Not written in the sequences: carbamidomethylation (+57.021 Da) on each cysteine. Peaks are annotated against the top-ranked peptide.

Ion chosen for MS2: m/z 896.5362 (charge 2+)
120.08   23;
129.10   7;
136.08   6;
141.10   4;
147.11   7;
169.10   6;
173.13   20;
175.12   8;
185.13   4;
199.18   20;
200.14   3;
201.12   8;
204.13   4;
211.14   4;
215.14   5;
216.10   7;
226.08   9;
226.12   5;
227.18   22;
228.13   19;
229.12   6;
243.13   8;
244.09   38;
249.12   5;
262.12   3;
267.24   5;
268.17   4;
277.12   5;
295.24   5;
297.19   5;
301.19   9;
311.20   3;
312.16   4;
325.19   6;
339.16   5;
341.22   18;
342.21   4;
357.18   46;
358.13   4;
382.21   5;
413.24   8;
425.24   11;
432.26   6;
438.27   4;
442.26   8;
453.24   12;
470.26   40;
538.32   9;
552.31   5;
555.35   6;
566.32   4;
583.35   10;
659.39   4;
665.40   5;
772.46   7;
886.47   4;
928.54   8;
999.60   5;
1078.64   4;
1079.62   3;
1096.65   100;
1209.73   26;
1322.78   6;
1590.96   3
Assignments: int PA-CO (141.10); int PA (169.10); int VT-CO (173.13); y1 (175.12); a2 (199.18); int LN-CO (200.14); int VT (201.12); int LP (211.14); int EI-CO (215.14); int NE-CO (216.10); int NE-H2O (226.08); int PAG (226.12); b2 (227.18); int LN (228.13); int EI (243.13); int NE (244.09); int PAGV (325.19); int LNE-H2O (339.16); b3 (341.22); int LNE (357.18); y4 (432.26); int PAGVI (438.27); a4 (442.26); b4-NH3 (453.24); b4 (470.26); a5 (555.35); b5-NH3 (566.32); b5 (583.35); y6 (659.39); y7 (772.46); y9 (928.54); y10 (999.60); y11-H2O (1078.64); y11-NH3 (1079.62); y11 (1096.65); y12 (1209.73)
Match: ILNEILPAGVINIVTGR
Match confidence: firm
Could also be: n/a
Modified residues: none | Elemental formula: C81H142N22O23 | Mass error: -2.2 ppm | Explained intensity: 75% | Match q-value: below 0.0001 | Residues whose order the peaks leave open: G9-V10, N12-I13, V14-G16

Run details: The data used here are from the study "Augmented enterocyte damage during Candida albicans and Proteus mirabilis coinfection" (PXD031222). Organisms in this study: Candida albicans and Proteus mirabilis HI4320. Experimental condition: strain: HI4320; medium: KBM cell culture medium; treatment: none (unconditioned medium); time: 5 h. Protease: trypsin. Data were collected on Q Exactive HF.